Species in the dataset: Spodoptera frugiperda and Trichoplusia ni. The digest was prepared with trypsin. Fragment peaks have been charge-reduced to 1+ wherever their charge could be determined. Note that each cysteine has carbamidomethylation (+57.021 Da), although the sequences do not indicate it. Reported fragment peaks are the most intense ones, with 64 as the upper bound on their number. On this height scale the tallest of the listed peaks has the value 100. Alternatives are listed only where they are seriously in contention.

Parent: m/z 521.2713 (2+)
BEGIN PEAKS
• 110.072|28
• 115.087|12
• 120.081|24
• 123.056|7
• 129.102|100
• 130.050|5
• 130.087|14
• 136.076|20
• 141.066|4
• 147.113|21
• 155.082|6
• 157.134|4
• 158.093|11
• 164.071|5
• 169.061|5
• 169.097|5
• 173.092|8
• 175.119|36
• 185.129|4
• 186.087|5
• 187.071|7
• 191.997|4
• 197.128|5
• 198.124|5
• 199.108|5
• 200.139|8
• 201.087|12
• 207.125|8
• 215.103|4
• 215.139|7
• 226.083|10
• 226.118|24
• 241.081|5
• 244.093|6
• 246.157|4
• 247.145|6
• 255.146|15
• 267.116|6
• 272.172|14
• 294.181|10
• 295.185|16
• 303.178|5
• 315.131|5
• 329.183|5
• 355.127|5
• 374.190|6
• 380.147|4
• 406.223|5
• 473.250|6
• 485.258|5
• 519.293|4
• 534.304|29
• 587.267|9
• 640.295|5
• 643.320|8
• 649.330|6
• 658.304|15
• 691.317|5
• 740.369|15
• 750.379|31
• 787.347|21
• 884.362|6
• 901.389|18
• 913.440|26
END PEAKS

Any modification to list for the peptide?
No modification to report.

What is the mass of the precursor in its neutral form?
Applying (m/z − 1.00728) × 2 yields 1040.528 Da.

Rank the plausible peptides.
KYTDYVPR
Confidence: very high, 99%
Not ruled out: n/a

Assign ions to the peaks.
- 175.12: y1
- 272.17: y2
- 534.30: y4
- 649.33: y5
- 750.38: y6
- 913.44: y7
- 158.09: y1-NH3
- 255.15: y2-NH3
- 380.15: int(YTD)
- 136.08: Y immonium